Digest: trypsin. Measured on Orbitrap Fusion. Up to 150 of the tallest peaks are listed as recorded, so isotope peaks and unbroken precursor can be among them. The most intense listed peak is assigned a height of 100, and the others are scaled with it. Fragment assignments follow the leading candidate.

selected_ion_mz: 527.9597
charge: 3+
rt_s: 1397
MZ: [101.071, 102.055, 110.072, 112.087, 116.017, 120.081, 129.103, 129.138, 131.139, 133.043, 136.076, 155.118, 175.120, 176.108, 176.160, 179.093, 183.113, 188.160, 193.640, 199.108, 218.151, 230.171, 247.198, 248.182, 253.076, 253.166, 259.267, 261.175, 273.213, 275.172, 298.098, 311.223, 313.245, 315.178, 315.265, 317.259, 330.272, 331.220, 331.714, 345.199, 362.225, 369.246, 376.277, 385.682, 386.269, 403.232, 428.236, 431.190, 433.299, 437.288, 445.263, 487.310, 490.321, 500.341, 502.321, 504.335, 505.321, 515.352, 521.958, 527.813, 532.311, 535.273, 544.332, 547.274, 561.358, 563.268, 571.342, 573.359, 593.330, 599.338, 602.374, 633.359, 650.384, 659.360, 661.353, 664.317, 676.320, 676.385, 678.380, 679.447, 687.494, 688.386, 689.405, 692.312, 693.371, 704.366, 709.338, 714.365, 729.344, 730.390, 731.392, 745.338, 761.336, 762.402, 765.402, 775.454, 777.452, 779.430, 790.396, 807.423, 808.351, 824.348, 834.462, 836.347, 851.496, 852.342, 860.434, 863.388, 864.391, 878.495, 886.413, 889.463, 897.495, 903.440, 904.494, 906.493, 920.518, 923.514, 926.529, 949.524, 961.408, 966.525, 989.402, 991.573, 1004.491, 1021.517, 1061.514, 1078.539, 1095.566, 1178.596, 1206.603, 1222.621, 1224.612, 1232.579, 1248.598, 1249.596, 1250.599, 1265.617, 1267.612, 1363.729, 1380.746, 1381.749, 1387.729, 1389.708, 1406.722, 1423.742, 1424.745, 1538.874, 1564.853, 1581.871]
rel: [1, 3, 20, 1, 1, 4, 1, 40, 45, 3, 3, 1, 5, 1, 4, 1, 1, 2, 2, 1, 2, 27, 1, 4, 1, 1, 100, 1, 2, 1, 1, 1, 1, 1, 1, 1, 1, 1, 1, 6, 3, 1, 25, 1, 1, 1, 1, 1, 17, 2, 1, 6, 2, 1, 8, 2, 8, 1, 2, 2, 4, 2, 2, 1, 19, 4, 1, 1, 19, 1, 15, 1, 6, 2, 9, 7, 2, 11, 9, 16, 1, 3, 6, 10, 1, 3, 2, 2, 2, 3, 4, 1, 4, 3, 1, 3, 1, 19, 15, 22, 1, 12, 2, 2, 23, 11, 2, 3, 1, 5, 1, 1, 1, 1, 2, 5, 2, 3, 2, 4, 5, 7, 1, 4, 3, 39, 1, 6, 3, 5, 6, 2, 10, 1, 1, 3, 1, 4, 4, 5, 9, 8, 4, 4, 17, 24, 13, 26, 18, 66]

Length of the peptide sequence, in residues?
Length: 9 residues.

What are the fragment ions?
y1 +K[TMT6plex] = 376.28 | y2 +Q = 504.34 | y3 +G = 561.36 | y4 +D = 676.39 | y5 +V = 775.45 | y6 +E = 904.49 | b1 +[TMT6plex]-R = 386.27 | b1^2 = 193.64 | b2^2 +Y = 275.17 | b3 +E = 678.38 | b4 +E = 807.42 | b5 +V = 906.49 | b6 +D = 1021.52 | b7 +G = 1078.54 | b8 +Q = 1206.60 | y2-NH3 = 487.31 | y3-NH3 = 544.33 | y4-NH3 = 659.36 | y8-H2O = 1178.60 | b2-NH3 = 532.31 | b3-NH3 = 661.35 | b4-NH3 = 790.40 | b5-NH3 = 889.46 | b6-NH3 = 1004.49 | b7-NH3 = 1061.51 | a3 = 650.38 | a4 = 779.43 | a5 = 878.50 | p-H2O^3 = 521.96 | p = 1581.87 | immonium Q = 101.07 | immonium E = 102.06 | immonium R-NH3 = 112.09 | immonium Y = 136.08 | whole tag = 230.17 | tag reporter = 129.14 | tag reporter = 131.14

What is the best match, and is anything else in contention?
[TMT6plex]-RYEEVDGQK[TMT6plex]
Match probability: 0.99

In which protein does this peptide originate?
DNA-directed RNA polymerase subunit beta (rpoB, P37870), residues 694 to 702.

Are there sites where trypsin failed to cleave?
After R1; 1 in total.

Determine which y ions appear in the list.
y1, y2, y3, y4, y5 and y6.